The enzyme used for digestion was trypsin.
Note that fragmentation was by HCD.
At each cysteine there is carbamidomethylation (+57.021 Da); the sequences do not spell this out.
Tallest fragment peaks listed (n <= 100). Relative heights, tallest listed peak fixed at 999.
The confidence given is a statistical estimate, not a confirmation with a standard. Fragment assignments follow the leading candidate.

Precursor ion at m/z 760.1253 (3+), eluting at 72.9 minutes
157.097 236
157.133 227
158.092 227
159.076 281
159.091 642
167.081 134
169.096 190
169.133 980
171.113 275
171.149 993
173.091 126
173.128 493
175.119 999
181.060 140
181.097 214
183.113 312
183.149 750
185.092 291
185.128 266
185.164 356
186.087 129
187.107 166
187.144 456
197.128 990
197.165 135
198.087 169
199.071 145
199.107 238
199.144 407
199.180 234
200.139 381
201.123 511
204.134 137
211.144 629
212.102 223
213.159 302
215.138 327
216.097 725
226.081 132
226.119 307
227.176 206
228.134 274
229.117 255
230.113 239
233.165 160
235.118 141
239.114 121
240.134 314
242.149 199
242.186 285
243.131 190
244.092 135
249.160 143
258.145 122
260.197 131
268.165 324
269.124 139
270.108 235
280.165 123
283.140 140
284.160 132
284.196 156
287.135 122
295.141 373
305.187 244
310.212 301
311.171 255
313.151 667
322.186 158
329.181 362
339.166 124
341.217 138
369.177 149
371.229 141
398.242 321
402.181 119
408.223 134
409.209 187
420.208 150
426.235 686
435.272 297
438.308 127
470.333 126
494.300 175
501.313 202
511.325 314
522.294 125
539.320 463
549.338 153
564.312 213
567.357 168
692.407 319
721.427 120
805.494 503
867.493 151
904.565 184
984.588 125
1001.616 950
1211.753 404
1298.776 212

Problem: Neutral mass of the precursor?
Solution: Applying (m/z − 1.00728) × 3 yields 2277.354 Da.

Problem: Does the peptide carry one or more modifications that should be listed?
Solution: No modifications to list.

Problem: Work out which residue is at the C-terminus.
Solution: Residue: arginine (R).

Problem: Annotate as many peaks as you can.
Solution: y1 175.12 | y2 322.19 | y3 435.27 | y4 564.31 | y5 692.41 | y6 805.49 | y7 904.57 | y8 1001.62 | y8++ 501.31 | y10 1211.75 | y11 1298.78 | b2 211.14 | b4 426.24 | b5 539.32 | b8 867.49 | y1-NH3 158.09 | y8-NH3 984.59 | y9-NH3++ 549.34 | b4-H2O 408.22 | b4-NH3 409.21 | b5-NH3 522.29 | b7-H2O 721.43 | a2 183.15 | a3 284.20 | a4 398.24 | a5 511.33 | int PTN-H2O 295.14 | int LPV 310.21 | int TNI-H2O 311.17 | int PTN 313.15 | int TNI 329.18 | int NIL 341.22 | int LKE 371.23 | int PVLK 438.31

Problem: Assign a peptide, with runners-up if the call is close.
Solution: LPTNILSQISPLPVLKEIFR (high, 99%)

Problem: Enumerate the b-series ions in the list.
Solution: b2, b4, b5 and b8.

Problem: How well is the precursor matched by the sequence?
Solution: Compared with the calculated m/z (760.1226), the error amounts to +3.5 ppm.

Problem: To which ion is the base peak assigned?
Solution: mz=175.119; ion=y1; description=the last residue (R), charge 1+